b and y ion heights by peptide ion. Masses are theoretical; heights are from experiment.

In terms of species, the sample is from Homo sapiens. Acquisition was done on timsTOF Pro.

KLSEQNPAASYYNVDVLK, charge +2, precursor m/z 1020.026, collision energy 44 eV
586.320  72.9 [b5+]
700.362  51.7 [b6+]
850.467  13.9 [y7+]
868.452  100.0 [b8+]
939.489  41.1 [b9+]
1100.562  35.8 [y9+]
1189.585  53.0 [b11+]
1339.689  7.3 [y12+]
1352.648  35.8 [b12+]
1453.732  56.9 [y13+]

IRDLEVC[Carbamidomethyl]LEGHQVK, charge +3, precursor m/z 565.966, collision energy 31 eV
374.240  43.8 [y3+]
385.219  50.2 [b3+]
498.303  27.7 [b4+]
568.320  66.8 [y5+]
627.346  100.0 [b5+]
697.363  67.7 [y6+]
726.414  35.5 [b6+]
775.393  71.4 [b13++]
810.447  37.8 [y7+]
886.445  29.0 [b7+]
970.477  40.1 [y8+]
1069.546  30.4 [y9+]
1185.593  37.8 [b10+]

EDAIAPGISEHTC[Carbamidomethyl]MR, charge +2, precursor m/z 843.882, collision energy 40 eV
567.238  76.9 [y4+]
920.371  78.0 [y7+]
1090.477  65.9 [y9+]
1187.530  68.1 [y10+]
1258.567  100.0 [y11+]

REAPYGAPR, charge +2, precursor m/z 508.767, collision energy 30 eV
357.188  100.0 [b3+]
400.230  76.5 [y4+]
454.241  19.7 [b4+]
617.304  55.3 [b5+]
660.346  56.8 [y6+]
674.326  91.7 [b6+]
731.383  43.2 [y7+]
745.363  81.1 [b7+]
842.416  37.1 [b8+]
860.426  48.5 [y8+]

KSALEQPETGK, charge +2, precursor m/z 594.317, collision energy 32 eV
305.182  92.2 [y3+]
400.255  100.0 [b4+]
529.298  81.1 [b5+]
531.277  95.6 [y5+]
657.357  70.0 [b6+]
659.336  93.3 [y6+]
788.378  11.1 [y7+]
883.452  68.9 [b8+]
901.463  72.2 [y8+]
972.500  85.5 [y9+]
984.500  93.3 [b9+]
1041.521  44.4 [b10+]
1059.532  40.0 [y10+]